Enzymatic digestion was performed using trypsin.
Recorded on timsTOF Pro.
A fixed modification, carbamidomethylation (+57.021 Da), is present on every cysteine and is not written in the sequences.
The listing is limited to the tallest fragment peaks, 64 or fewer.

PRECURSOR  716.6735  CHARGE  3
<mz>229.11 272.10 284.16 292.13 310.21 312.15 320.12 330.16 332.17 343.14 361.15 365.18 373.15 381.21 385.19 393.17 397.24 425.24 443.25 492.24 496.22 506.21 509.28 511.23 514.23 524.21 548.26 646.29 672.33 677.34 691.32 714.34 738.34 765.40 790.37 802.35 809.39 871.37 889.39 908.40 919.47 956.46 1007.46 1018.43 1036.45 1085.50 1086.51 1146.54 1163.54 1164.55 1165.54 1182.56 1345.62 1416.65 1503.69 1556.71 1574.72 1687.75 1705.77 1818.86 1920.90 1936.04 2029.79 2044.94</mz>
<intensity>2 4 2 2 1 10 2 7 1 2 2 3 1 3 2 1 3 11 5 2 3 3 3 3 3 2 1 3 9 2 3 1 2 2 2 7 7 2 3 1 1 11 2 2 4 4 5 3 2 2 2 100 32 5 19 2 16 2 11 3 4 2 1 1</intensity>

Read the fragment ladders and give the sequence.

Precursor: m/z 716.6735; charge: 3+; neutral mass: 2146.999 Da.

Stepping through the y ions from the C-terminus, beginning from water plus a proton (19.018):
y? 381.21: +362.19 = a gap of unknown composition
y? 672.33: +291.12 = a gap that could be Q + Y
y? 809.39: +137.06 = H
y? 956.46: +147.07 = F
y? 1085.50: +129.04 = E
y? 1182.56: +97.06 = P
y? 1345.62: +163.06 = Y
y? 1416.65: +71.03 = A
y? 1503.69: +87.04 = S
y? 1574.72: +71.03 = A
y? 1705.77: +131.05 = M
y? 1818.86: +113.09 = L/I
Remaining mass between the last y ion and MH+: 329.15 = a gap of unknown composition

b series read N-terminus first; origin at a proton (1.007):
b2 229.11: +228.10 = a gap that could be D + L/I, or E + V, or M + P, or N + N
b3 330.16: +101.05 = T
b4 443.25: +113.09 = L/I

Putting the steps together: (228.10 Da)TLMASAYPEFH(291.12 Da)(362.19 Da). This is not a full sequence. Each L may be isoleucine.

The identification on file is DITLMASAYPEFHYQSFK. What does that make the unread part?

228.10: DI, 228.111 by calculation
291.12: YQ, 291.122 by calculation
362.19: SFK, 362.195 by calculation
Total: 2147.003 Da calculated, 2146.999 Da from the precursor.

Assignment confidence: secure
Ions assigned: 1182.56 y9 | 1345.62 y10 | 1503.69 y12 | 1574.72 y13 | 1705.77 y14 | 425.24 b4-H2O | 956.46 y7 | 312.15 b3-H2O | 672.33 y5 | 330.16 b3 | 809.39 y6 | 802.35 int PEFHYQ | 443.25 b4 | 1416.65 y11 | 1086.51 y8 isotope | 1085.50 y8 | 511.23 int PEFH | 381.21 y3 | 1818.86 y15 | 229.11 b2 | 292.13 int YQ | 1164.55 y9-H2O | 1556.71 y13-H2O | 492.24 y4-NH3 | 1165.54 y9-NH3 | 361.15 int MASA | 1687.75 y14-H2O | 714.34 b7-H2O